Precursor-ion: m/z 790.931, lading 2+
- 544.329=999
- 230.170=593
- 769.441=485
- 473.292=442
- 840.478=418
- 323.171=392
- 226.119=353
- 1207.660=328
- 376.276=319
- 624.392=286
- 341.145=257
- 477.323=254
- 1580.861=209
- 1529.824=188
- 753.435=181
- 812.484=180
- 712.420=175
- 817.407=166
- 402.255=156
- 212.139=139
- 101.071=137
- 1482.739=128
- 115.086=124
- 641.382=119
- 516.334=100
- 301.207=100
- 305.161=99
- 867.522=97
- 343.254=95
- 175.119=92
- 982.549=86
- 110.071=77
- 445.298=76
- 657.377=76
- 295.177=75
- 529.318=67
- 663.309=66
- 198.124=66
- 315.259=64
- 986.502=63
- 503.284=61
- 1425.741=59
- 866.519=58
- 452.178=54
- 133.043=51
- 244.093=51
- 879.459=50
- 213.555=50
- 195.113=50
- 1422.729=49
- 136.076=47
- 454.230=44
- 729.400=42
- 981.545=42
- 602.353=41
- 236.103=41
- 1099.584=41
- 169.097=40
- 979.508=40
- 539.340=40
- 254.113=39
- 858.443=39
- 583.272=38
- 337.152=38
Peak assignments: y1 376.28, y2 539.34, y5 979.51, b1 343.25, b2 503.28, b3 602.35, b5 879.46, a1 315.26, prec 1580.86, imm C(cam) 133.04, imm Y 136.08, intact tag 230.17
Candidate: (tmt)-LC(cam)VYNYYK(tmt) 0.90
Share of listed intensity explained: 17% | Bonds covered: 6 of 7 | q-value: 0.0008 | Protein's organism: Homo sapiens | Measured neutral mass: 1579.847 Da

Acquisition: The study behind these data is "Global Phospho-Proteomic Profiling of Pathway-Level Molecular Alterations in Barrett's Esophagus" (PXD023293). The sample comes from Homo sapiens. Recorded for this sample: material: esophageal biopsy; multiplexed: Barrett's esophagus, paired adjacent normal and non-Barrett's control biopsies. The enzyme used for digestion was trypsin. Spectra were acquired on Q Exactive HF-X. The peak lists were processed by MaxQuant, which moves fragments of known charge to their 1+ m/z.